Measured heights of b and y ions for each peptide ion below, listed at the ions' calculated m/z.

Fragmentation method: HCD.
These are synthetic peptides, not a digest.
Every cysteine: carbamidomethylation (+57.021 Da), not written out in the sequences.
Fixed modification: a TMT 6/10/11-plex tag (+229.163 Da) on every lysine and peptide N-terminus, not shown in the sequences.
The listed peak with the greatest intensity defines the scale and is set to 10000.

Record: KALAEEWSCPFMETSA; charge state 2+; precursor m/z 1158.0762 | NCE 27
pic 658.465 / 600 "b2+"
pic 687.395 / 700 "b8++"
pic 767.410 / 5098 "b9++"
pic 771.549 / 1200 "b3+"
pic 782.339 / 4900 "y7+"
pic 815.937 / 900 "b10++"
pic 842.586 / 600 "b4+"
pic 889.471 / 10000 "b11++"
pic 942.370 / 1200 "y8+"
pic 954.991 / 6299 "b12++"
pic 971.629 / 1100 "b5+"
pic 1019.513 / 9800 "b13++"
pic 1070.036 / 6001 "b14++"
pic 1100.672 / 1801 "b6+"
pic 1113.552 / 2600 "b15++"
pic 1286.751 / 1600 "b7+"
pic 1373.783 / 1100 "b8+"
pic 1533.814 / 2500 "b9+"

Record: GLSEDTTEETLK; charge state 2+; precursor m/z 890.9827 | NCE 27
pic 287.192 / 1700 "b1+"
pic 376.276 / 8301 "y1+"
pic 400.276 / 3799 "b2+"
pic 487.308 / 1801 "b3+"
pic 489.360 / 2400 "y2+"
pic 590.407 / 3701 "y3+"
pic 616.350 / 2100 "b4+"
pic 719.450 / 3201 "y4+"
pic 731.377 / 10000 "b5+"
pic 832.425 / 1500 "b6+"
pic 848.493 / 1200 "y5+"
pic 933.473 / 1200 "b7+"
pic 949.540 / 1300 "y6+"
pic 1050.588 / 6499 "y7+"
pic 1062.515 / 1700 "b8+"
pic 1165.615 / 1300 "y8+"
pic 1191.558 / 1801 "b9+"
pic 1292.605 / 1300 "b10+"
pic 1294.658 / 700 "y9+"
pic 1381.690 / 1500 "y10+"
pic 1405.690 / 1500 "b11+"
pic 1494.774 / 500 "y11+"

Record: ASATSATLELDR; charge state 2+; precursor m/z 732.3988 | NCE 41
pic 175.119 / 10000 "y1+"
pic 290.146 / 700 "y2+"
pic 301.207 / 2600 "b1+"
pic 388.239 / 2200 "b2+"
pic 403.230 / 2300 "y3+"
pic 459.276 / 1801 "b3+"
pic 532.273 / 400 "y4+"
pic 560.324 / 1899 "b4+"
pic 645.357 / 500 "y5+"
pic 647.356 / 2600 "b5+"
pic 718.393 / 2800 "b6+"
pic 746.404 / 400 "y6+"
pic 817.441 / 500 "y7+"
pic 819.441 / 3301 "b7+"
pic 904.473 / 1000 "y8+"
pic 932.525 / 700 "b8+"
pic 1005.521 / 600 "y9+"
pic 1061.568 / 900 "b9+"
pic 1076.558 / 500 "y10+"
pic 1163.590 / 1400 "y11+"
pic 1289.679 / 900 "b11+"

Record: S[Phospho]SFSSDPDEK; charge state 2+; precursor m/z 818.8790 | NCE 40
pic 376.276 / 4099 "y1+"
pic 397.169 / 900 "b1+"
pic 505.318 / 6802 "y2+"
pic 620.345 / 900 "y3+"
pic 717.398 / 10000 "y4+"
pic 832.425 / 300 "y5+"
pic 919.457 / 300 "y6+"
pic 920.360 / 200 "b6+"
pic 1006.489 / 500 "y7+"

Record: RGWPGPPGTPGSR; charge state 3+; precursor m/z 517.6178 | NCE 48
pic 175.119 / 7651 "y1+"
pic 193.639 / 2245 "b1++"
pic 208.616 / 816 "y4++"
pic 222.150 / 6226 "b2++"
pic 259.140 / 2754 "y5++"
pic 262.151 / 816 "y2+"
pic 315.190 / 4695 "b3++"
pic 319.172 / 1224 "y3+"
pic 336.177 / 1531 "y7++"
pic 363.716 / 3062 "b4++"
pic 384.704 / 816 "y8++"
pic 386.271 / 2959 "b1+"
pic 392.227 / 6528 "b5++"
pic 413.214 / 204 "y9++"
pic 416.225 / 8472 "y4+"
pic 440.753 / 3164 "b6++"
pic 443.293 / 2754 "b2+"
pic 489.280 / 816 "b7++"
pic 517.273 / 1021 "y5+"
pic 517.790 / 1837 "b8++"
pic 568.314 / 306 "b9++"
pic 574.294 / 3774 "y6+"
pic 629.372 / 2754 "b3+"
pic 671.347 / 10000 "y7+"
pic 726.425 / 1021 "b4+"
pic 768.400 / 1122 "y8+"
pic 783.446 / 3164 "b5+"
pic 825.421 / 1327 "y9+"
pic 922.474 / 510 "y10+"